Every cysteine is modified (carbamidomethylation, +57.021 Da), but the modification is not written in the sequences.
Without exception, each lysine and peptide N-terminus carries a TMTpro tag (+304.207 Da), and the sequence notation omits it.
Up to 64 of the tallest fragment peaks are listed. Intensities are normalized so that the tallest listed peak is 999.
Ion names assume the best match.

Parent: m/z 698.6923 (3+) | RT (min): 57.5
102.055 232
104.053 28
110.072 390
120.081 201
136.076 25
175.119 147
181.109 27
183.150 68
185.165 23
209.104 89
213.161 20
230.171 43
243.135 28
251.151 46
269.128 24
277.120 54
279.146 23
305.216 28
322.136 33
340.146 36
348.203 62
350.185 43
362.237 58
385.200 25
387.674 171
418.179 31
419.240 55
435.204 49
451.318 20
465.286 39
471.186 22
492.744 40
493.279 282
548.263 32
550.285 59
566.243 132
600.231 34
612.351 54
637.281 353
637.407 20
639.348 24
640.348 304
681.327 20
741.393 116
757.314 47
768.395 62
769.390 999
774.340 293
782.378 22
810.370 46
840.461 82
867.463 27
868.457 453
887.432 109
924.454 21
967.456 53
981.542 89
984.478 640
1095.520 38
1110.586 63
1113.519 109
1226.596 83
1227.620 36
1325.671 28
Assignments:
mz,ion
175.119,y1
435.204,y3
566.243,y4
637.281,y5
774.340,y6
387.674,y6++
887.432,y7
984.478,y8
492.744,y8++
1113.519,y9
1226.596,y10
1325.671,y11
362.237,b1
493.279,b2
640.348,b3
769.390,b4
868.457,b5
981.542,b6
1110.586,b7
418.179,y3-NH3
757.314,y6-NH3
967.456,y8-NH3
1095.520,y9-H2O
548.263,y9-H2O++
465.286,a2
612.351,a3
741.393,a4
840.461,a5
181.109,int HA-CO
185.165,int VL-CO
209.104,int HA
213.161,int VL
243.135,int LE
251.151,int LH
277.120,int FE
340.146,int HAM
348.203,int PLH
419.240,int PLHA
471.186,int HAMM
550.285,int PLHAM
681.327,int PLHAMM
102.055,immonium E
104.053,immonium M
110.072,immonium H
120.081,immonium F
305.216,intact tag
Matches:
  GMFEVLEPLHAMMER	99%
Precursor mass error: +5.6 ppm
Cleavages seen: 13 of 14
Protein's organism: Mus musculus
Measured neutral mass: 2093.055 Da

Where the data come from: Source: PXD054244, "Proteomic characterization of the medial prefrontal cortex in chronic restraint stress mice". This sample is of Mus musculus origin. Conditions of this sample: material: medial prefrontal cortex. Digestion of the proteins employed trypsin. Instrument used: Orbitrap Fusion Lumos.